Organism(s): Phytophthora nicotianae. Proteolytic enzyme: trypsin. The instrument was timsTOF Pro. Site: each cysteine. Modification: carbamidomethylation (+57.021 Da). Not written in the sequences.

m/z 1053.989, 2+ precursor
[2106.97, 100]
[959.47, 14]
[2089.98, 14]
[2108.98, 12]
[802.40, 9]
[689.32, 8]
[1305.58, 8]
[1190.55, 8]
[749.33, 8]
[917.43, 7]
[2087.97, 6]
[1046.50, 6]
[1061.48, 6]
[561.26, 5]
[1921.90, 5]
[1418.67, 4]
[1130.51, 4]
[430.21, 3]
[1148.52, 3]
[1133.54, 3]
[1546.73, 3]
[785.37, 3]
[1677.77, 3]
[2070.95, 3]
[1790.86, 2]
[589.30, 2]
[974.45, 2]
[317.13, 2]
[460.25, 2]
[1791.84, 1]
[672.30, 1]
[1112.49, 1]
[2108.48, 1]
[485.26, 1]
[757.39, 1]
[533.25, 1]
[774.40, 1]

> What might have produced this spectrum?
ANMLMQLDGSSPICEDIGR
Match probability: 99%

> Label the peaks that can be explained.
b3 = 317.13; b4 = 430.21; y4 = 460.25; b5 = 561.26; y5 = 589.30; b6 = 689.32; y6 = 749.33; b7-NH3 = 785.37; b7 = 802.40; b8 = 917.43; y8 = 959.47; b9 = 974.45; y9 = 1046.50; b10 = 1061.48; b11-H2O = 1130.51; y10 = 1133.54; b11 = 1148.52; y11 = 1190.55; y12 = 1305.58; y13 = 1418.67; y14 = 1546.73; y15 = 1677.77; y16 = 1790.86; y17 = 1921.90; precursor = 2106.97